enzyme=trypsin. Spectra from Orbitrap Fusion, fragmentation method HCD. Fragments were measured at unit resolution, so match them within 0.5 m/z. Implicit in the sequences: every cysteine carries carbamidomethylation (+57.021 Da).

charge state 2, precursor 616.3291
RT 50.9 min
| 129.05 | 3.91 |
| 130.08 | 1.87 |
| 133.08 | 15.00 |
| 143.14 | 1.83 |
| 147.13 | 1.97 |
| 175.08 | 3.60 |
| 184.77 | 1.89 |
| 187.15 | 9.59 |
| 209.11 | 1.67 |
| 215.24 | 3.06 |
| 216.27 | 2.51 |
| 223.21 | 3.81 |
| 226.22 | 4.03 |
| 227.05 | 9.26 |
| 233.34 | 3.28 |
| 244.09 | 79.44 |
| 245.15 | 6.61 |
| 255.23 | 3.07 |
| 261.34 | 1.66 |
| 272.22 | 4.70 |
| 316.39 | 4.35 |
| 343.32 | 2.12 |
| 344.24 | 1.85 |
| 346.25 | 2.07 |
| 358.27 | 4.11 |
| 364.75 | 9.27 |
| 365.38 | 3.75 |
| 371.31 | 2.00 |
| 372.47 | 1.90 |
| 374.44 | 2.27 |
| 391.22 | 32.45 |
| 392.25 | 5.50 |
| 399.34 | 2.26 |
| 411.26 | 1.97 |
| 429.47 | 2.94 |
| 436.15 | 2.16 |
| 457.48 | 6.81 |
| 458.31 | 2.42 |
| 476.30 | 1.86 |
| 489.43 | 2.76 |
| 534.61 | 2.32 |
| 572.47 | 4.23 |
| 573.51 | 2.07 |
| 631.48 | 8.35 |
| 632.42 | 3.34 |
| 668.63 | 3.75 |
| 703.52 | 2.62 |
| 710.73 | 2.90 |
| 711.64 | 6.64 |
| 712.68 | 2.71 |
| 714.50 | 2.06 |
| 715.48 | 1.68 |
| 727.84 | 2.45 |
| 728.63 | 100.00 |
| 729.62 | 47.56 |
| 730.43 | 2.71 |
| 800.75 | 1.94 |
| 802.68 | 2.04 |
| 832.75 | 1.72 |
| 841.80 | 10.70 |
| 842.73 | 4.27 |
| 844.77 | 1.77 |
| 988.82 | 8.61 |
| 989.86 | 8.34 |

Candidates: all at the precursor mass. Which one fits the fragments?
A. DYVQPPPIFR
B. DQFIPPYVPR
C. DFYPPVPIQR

DQFIPPYVPR, labeled B. Ion matches (b and y): 1 for A, 12 for B and 1 for C.

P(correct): 99%
Labelled peaks: y1 at 175.08; y2 at 272.22; y3 at 371.31; y4 at 534.61; y5 at 631.48; y5++ at 316.39; y6 at 728.63; y6++ at 364.75; y7 at 841.80; y8 at 988.82; b2 at 244.09; b3 at 391.22; y2-NH3 at 255.23; b2-H2O at 226.22; b2-NH3 at 227.05; b3-NH3 at 374.44; b3 M+1 at 392.25; y5 M+1 at 632.42; y6 M+1 at 729.62; y7 M+1 at 842.73